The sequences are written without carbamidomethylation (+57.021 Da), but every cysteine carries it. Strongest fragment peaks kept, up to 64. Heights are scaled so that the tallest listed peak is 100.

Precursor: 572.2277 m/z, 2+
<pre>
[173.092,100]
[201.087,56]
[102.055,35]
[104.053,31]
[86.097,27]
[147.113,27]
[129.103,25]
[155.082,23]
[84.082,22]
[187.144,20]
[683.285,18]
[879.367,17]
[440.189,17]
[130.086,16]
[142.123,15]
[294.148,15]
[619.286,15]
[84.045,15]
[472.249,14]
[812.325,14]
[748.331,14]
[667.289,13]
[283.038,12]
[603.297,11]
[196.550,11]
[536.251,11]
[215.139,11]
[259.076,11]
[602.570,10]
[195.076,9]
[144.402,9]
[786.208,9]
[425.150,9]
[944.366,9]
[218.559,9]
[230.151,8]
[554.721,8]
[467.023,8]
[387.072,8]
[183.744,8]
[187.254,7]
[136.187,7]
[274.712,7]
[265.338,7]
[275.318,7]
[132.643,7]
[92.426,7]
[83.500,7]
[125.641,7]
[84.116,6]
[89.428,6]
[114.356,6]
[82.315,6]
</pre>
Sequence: AEMEM[+15.9949]NQM[+15.9949]K - very likely, 95%
Modified residues: oxidation on M5 and oxidation on M8; Elemental formula: C43H74N12O18S3; Calculated mass: 1142.4406 Da; Precursor error: +0.2 ppm; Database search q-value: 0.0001; Source protein: Carboxypeptidase A4 (CPA2, A0A671TW43); Residues whose order the peaks leave open: A1-E2, N6-Q7
Ion assignments: 147.113 y1 +K | 294.148 y2 +M[+15.9949] | 536.251 y4 +NQ | 683.285 y5 +M[+15.9949] | 812.325 y6 +E | 201.087 b2 +AE | 129.103 y1-H2O | 130.086 y1-NH3 | 230.151 y2-CH4SO | 472.249 y4-CH4SO | 619.286 y5-CH4SO | 748.331 y6-CH4SO | 879.367 y7-CH4SO | 173.092 a2 | 84.045 immonium E-H2O | 84.082 immonium K-NH3 | 102.055 immonium E | 104.053 immonium M

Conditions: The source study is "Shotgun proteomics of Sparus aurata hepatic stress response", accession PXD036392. Species: Sparus aurata. Sample details: material: liver; trial: hypoxia; time: 48 h. Proteins were cut into peptides with trypsin. These spectra were measured on Q Exactive.